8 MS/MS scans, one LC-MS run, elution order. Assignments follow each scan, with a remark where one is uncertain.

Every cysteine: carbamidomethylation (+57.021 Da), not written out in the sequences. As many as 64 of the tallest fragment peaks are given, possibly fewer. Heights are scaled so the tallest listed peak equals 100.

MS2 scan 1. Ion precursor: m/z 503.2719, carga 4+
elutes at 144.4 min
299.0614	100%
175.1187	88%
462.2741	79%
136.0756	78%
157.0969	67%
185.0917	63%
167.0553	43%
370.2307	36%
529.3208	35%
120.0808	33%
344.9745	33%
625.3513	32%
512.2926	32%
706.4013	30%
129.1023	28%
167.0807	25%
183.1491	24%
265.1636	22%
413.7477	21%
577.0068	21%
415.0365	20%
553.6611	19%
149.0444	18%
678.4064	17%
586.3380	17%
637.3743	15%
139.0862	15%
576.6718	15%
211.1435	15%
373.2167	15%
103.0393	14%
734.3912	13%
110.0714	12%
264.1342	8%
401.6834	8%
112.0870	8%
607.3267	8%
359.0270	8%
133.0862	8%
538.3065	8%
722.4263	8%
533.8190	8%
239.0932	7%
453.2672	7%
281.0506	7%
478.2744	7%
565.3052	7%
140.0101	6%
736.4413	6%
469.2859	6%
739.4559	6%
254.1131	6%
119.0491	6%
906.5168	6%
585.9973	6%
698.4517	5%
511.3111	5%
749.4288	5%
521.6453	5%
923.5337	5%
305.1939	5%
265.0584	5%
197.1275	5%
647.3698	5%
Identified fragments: y1 = 175.1187, y4 = 529.3208, y4^2 = 265.1636, y6 = 739.4559, y6^2 = 370.2307, y7^2 = 413.7477, y8 = 923.5337, y8^2 = 462.2741, y15^3 = 553.6611, b2 = 185.0917, y4-H2O = 511.3111, y4-NH3 = 512.2926, y6-NH3 = 722.4263, y8-NH3 = 906.5168, y8-H2O^2 = 453.2672, b2-H2O = 167.0807, b3-H3PO4 = 254.1131, a2 = 157.0969, int(PL-CO) = 183.1491, int(VP) = 197.1275, int(PL) = 211.1435, int(PS(ph)) = 265.0584, int(PLRGN) = 538.3065, int(PLRGNV) = 637.3743, Imm-R-NH3 = 112.0870
Assignment: SPS(ph)PLRGNVVPSPLPTRR, probability 50%; else S(ph)PSPLRGNVVPSPLPTRR, probability 35%
These differ only in where the modification sits.

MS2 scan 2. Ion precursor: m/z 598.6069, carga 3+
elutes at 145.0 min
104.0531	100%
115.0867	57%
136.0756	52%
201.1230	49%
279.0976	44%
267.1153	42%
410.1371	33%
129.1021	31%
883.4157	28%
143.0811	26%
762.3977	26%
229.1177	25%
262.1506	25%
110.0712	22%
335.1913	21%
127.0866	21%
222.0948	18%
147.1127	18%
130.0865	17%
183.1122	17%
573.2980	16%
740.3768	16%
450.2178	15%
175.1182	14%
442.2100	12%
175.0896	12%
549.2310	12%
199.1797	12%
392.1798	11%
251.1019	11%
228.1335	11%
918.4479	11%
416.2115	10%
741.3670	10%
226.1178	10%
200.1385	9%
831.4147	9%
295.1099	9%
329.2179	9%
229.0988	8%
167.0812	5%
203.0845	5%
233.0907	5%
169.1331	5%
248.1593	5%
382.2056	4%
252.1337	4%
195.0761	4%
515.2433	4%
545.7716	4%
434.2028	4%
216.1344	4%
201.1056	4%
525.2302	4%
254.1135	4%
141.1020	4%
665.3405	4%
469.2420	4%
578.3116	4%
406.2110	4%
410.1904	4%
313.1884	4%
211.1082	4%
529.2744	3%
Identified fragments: y1 = 147.1127, y2 = 248.1593, y3 = 335.1913, y4 = 450.2178, y5 = 578.3116, y6 = 665.3405, y7 = 762.3977, b2 = 143.0811, y1-H2O = 129.1021, y1-NH3 = 130.0865, y8-H3PO4 = 831.4147, y8-H3PO4^2 = 416.2115, y9-H3PO4 = 918.4479, a2 = 115.0867, int(PSK) = 313.1884, int(YDI) = 392.1798, int(MYD) = 410.1371, int(PSKDS) = 515.2433, Imm-M = 104.0531, Imm-Y = 136.0756
Assignment: AAMYDIISS(ph)PSKDSTK, probability 95%
Chemical formula: C73H121N18O30PS
Monoisotopic mass: 1792.7954 Da

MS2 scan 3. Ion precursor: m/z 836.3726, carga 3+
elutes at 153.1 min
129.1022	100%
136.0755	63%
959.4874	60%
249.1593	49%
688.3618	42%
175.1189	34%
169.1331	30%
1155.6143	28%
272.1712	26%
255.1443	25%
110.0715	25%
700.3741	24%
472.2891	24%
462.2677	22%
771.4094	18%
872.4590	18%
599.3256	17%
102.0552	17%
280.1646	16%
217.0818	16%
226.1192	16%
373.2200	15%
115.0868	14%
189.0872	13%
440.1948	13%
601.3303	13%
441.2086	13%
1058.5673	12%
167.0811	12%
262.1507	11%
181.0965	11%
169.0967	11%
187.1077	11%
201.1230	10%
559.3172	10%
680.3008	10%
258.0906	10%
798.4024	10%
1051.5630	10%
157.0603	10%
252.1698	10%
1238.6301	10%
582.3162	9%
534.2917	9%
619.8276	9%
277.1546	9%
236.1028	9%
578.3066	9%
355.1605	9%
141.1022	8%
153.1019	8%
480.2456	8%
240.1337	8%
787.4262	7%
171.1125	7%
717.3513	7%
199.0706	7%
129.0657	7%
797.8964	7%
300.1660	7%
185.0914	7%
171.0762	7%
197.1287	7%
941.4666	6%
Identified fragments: y1 = 175.1189, y2 = 262.1507, y4 = 462.2677, y5 = 599.3256, y5^2 = 300.1660, y6 = 700.3741, y7 = 771.4094, y8 = 872.4590, y9 = 959.4874, y9^2 = 480.2456, y10 = 1058.5673, y11 = 1155.6143, y11^2 = 578.3066, b2 = 277.1546, b4 = 534.2917, y12-H3PO4^2 = 619.8276, y15-H3PO4^2 = 797.8964, b6-H3PO4 = 717.3513, a2 = 249.1593, int(VS-H2O) = 169.0967, int(PV-CO) = 169.1331, int(ST-H2O) = 171.0762, int(VS) = 187.1077, int(ST) = 189.0872, int(PV) = 197.1287, int(SL) = 201.1230, int(PC) = 258.0906, Imm-E = 102.0552, Imm-H = 110.0715, Imm-Y = 136.0755, y15-H3PO4^2 13C = 798.4024
Assignment: YIKENS(ph)PCVT(ph)PVSTATHSLSR, probability 99%
Chemical formula: C100H165N29O40P2S
Monoisotopic mass: 2506.0965 Da

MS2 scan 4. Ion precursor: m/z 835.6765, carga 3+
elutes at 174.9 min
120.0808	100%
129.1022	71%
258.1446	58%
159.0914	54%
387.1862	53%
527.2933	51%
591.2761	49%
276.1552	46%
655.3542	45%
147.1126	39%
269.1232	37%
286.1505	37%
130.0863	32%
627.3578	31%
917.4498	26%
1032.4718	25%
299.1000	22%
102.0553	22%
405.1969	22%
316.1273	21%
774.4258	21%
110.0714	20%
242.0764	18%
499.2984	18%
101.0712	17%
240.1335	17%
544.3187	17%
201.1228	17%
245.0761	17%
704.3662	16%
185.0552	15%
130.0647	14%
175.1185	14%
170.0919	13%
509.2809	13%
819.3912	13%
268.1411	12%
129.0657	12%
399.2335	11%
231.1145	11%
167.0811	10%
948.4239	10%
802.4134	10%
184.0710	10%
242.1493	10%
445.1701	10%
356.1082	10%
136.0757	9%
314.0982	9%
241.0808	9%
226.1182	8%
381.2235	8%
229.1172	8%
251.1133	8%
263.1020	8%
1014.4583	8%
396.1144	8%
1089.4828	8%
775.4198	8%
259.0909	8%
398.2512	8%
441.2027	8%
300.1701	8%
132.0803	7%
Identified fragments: y1 = 147.1126, y2 = 276.1552, y3 = 405.1969, y4 = 591.2761, y5 = 704.3662, y6 = 819.3912, y7 = 948.4239, b2 = 286.1505, b3 = 399.2335, b4 = 527.2933, b5 = 655.3542, b6 = 802.4134, b7 = 917.4498, b8 = 1032.4718, b9 = 1089.4828, y1-H2O = 129.1022, y1-NH3 = 130.0863, y2-H2O = 258.1446, y3-H2O = 387.1862, b2-H2O = 268.1411, b2-NH3 = 269.1232, b3-H2O = 381.2235, b4-H2O = 509.2809, b8-H2O = 1014.4583, a1 = 102.0553, a4 = 499.2984, a5 = 627.3578, a6 = 774.4258, int(DI-CO) = 201.1228, int(DI) = 229.1172, int(EE-H2O) = 241.0808, int(IQ) = 242.1493, int(DE) = 245.0761, int(EE) = 259.0909, int(FD) = 263.1020, int(IW) = 300.1701, int(WE) = 316.1273, int(RIQ) = 398.2512, int(WEE) = 445.1701, Imm-Q = 101.0712, Imm-F = 120.0808, Imm-W = 159.0914
Assignment: ERIQQFDDGGS(ph)DEEDIWEEK, probability 99%
Chemical formula: C102H150N27O45P
Monoisotopic mass: 2504.0017 Da

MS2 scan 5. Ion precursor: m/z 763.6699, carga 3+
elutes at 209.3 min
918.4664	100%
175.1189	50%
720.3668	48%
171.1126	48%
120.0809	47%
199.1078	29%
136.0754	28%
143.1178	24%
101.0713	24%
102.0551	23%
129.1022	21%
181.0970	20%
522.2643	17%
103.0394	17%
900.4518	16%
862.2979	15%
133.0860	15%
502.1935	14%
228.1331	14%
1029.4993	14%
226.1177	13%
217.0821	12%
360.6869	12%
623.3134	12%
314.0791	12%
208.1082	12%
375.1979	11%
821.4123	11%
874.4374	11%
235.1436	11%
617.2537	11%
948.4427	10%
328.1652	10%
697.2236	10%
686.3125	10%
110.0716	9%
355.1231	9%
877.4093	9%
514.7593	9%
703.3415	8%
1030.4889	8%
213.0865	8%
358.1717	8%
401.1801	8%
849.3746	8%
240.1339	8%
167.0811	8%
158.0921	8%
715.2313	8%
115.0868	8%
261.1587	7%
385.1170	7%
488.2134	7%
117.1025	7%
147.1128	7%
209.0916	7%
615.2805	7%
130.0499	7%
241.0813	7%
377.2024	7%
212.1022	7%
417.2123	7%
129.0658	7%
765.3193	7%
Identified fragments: y1 = 175.1189, y3 = 375.1979, y4 = 522.2643, y5 = 623.3134, y6 = 720.3668, y6^2 = 360.6869, y7 = 821.4123, y8 = 918.4664, y1-NH3 = 158.0921, y3-NH3 = 358.1717, y6-NH3 = 703.3415, y8-H2O = 900.4518, y9-NH3 = 1029.4993, y9-H2O^2 = 514.7593, b6-H3PO4 = 715.2313, b7-H3PO4 = 862.2979, a2 = 235.1436, int(AV-CO) = 143.1178, int(AV) = 171.1126, int(PT-H2O) = 181.0970, int(PT) = 199.1078, int(SE) = 217.0821, int(QP) = 226.1177, int(VQ) = 228.1331, int(FL) = 261.1587, int(PTFA) = 417.2123, Imm-Q = 101.0713, Imm-E = 102.0551, Imm-F = 120.0809, Imm-Y = 136.0754
Assignment: VYS(ph)S(ph)SEFLAVQPTPTFAER, probability 25%; else VYSS(ph)S(ph)EFLAVQPTPTFAER, probability 25%; else VYS(ph)SS(ph)EFLAVQPTPTFAER, probability 25%; else VY(ph)SSS(ph)EFLAVQPTPTFAER, probability 10%
These differ only in where the modification sits.

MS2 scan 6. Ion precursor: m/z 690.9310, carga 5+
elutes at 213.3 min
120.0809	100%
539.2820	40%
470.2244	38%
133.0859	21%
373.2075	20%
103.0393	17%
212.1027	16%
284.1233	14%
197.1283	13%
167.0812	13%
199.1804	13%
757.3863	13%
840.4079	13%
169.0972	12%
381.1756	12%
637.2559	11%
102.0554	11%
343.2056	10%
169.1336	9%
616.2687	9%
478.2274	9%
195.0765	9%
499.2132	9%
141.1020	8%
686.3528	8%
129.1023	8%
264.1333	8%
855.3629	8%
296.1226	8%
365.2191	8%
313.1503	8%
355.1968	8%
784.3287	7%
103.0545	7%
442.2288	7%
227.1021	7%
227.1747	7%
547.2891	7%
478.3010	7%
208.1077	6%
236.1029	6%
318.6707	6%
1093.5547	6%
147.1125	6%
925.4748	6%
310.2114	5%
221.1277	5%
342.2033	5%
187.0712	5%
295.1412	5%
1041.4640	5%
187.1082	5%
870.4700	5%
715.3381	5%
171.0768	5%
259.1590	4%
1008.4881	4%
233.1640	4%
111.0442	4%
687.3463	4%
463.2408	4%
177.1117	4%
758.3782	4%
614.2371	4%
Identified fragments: y1 = 147.1125, y3 = 373.2075, y3^2 = 187.1082, y5 = 637.2559, y6 = 784.3287, y7 = 855.3629, b2 = 227.1747, b3 = 342.2033, b8 = 840.4079, b10 = 1008.4881, y1-H2O = 129.1023, y3-H2O = 355.1968, y4-H3PO4 = 442.2288, y5-H3PO4 = 539.2820, y6-H3PO4 = 686.3528, y7-H3PO4 = 757.3863, y8-H3PO4 = 870.4700, a2 = 199.1804, int(PA-CO) = 141.1020, int(PA) = 169.0972, int(PV-CO) = 169.1336, int(GE) = 187.0712, int(PV) = 197.1283, int(PN) = 212.1027, int(EP) = 227.1021, int(GEP) = 284.1233, int(PNT-H2O) = 295.1412, int(PVL) = 310.2114, int(PNT) = 313.1503, int(PAPV) = 365.2191, int(PPAD) = 381.1756, int(PADVS) = 470.2244, int(PPPAD) = 478.2274, int(PAPVL) = 478.3010, int(PNTGE) = 499.2132, Imm-E = 102.0554, Imm-F = 120.0809
Assignment: ILDPNTGEPAPVLSS(ph)PPPADVSTFLAFPS(ph)PEK, probability 45%; else ILDPNTGEPAPVLSSPPPADVS(ph)TFLAFPS(ph)PEK, probability 20%; else ILDPNTGEPAPVLSSPPPADVST(ph)FLAFPS(ph)PEK, probability 10%; else ILDPNTGEPAPVLS(ph)SPPPADVSTFLAFPS(ph)PEK, probability 10%
These differ only in where the modification sits.

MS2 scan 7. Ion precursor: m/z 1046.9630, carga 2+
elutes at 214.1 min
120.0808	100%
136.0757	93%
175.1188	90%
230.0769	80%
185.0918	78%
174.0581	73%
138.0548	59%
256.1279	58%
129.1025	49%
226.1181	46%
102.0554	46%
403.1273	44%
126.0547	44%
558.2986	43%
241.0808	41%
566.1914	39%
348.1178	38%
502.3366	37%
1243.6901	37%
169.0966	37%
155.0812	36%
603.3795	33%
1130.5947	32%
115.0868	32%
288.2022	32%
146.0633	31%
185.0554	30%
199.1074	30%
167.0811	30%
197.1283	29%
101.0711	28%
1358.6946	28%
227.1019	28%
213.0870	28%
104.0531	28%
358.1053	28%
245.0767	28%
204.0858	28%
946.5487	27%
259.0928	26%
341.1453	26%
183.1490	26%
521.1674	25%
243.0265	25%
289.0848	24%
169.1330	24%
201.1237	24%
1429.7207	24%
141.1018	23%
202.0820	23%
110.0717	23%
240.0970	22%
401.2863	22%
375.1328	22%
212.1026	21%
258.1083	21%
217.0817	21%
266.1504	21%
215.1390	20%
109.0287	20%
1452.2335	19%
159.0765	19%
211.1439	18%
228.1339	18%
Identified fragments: y1 = 175.1188, y2 = 288.2022, y3 = 401.2863, y4 = 502.3366, y5 = 603.3795, y8 = 946.5487, b1 = 174.0581, b2 = 289.0848, b3 = 403.1273, b4 = 566.1914, y10-H3PO4 = 1130.5947, y11-H3PO4 = 1243.6901, a1 = 146.0633, a3 = 375.1328, Imm-E = 102.0554, Imm-M = 104.0531, Imm-Y = 136.0757
Assignment: (ac)-MDNYADLS(ph)DTELTTLLR, probability 95%
Chemical formula: C85H138N21O36PS
Monoisotopic mass: 2091.9072 Da

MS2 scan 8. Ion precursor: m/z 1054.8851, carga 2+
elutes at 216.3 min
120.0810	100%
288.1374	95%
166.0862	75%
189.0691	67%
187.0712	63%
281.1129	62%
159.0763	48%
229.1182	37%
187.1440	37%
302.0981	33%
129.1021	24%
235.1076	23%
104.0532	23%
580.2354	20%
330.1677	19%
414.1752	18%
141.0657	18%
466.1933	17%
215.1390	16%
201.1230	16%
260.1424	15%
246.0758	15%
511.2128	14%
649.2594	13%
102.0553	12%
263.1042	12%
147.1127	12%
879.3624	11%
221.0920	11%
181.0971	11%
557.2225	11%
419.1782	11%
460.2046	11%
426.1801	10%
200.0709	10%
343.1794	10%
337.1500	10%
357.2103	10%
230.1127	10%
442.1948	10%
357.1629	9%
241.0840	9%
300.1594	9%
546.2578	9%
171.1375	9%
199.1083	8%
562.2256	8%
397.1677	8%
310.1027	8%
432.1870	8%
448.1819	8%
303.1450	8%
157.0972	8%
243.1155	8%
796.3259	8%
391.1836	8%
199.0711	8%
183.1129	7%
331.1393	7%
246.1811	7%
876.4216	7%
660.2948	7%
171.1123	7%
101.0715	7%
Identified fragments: y1 = 166.0862, y2 = 281.1129, b2 = 189.0691, b3 = 288.1374, b4 = 419.1782, y2-H2O = 263.1042, a3 = 260.1424, a4 = 391.1836, int(DAD) = 302.0981, int(TLD) = 330.1677, int(PTEN) = 442.1948, Imm-E = 102.0553, Imm-M = 104.0532, Imm-F = 120.0810
Assignment: MGVMSS(ph)PTENS(ph)FTLDADF, probability 25%; else MGVMSS(ph)PTENSFT(ph)LDADF, probability 25%; else MGVMSS(ph)PT(ph)ENSFTLDADF, probability 10%; else MGVMS(ph)S(ph)PTENSFTLDADF, probability 10%
These differ only in where the modification sits.

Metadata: The sample material stems from Homo sapiens. Sample conditions: health: multiple myeloma; strain: MM.1S; extract: phosphopeptide enrichment (Fe3+-IMAC). Protein cleavage by trypsin. How were the spectra acquired? On Q Exactive Plus, using HCD.